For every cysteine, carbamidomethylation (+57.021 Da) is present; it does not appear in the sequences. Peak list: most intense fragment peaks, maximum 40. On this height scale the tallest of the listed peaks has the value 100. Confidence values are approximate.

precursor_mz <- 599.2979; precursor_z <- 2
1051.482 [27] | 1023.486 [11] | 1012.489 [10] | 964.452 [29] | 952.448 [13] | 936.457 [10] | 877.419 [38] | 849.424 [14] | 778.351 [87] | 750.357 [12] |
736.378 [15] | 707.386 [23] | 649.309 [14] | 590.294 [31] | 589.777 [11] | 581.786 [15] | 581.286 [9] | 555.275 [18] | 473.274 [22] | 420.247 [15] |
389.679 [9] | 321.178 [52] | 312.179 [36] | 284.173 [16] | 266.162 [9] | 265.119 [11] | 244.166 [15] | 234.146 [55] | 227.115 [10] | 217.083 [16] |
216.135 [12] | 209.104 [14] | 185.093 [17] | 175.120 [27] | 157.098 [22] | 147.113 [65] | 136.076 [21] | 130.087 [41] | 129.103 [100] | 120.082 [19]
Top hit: SRGFSNEVSSK
Est. probability: 0.99
Modified residues: none
Calculated monoisotopic mass: 1196.5786 Da
Matched intensity: 66%
Cleavages seen: 5 of 10
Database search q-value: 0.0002
From protein: Nuclear speckle splicing regulatory protein 1 (NSRP1, Q9H0G5)
Location: 214-224
Taxon: Homo sapiens
Observed mass: 1196.581 Da
Order taken from the database: S1-N6
What each peak is:
120.082,F immonium
129.103,y1-H2O+
130.087,y1-NH3+
147.113,y1+
216.135,y2-H2O+
227.115,b2-NH3+
234.146,y2+
321.178,y3+
389.679,b7++
420.247,y4+
590.294,prec-H2O++
649.309,b6+
750.357,a7+
778.351,b7+
849.424,a8+
877.419,b8+
936.457,a9+
964.452,b9+
1023.486,a10+
1051.482,b10+

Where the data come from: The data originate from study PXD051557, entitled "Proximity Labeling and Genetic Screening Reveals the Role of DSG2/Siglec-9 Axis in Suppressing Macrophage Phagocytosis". The sample originates from Homo sapiens. Sample details: strain: A375 melanoma cell line; material: cells; extract: streptavidin enrichment of biotinylated proteins. Digestion protease: trypsin. Fragment spectra were generated by HCD and measured on Q Exactive.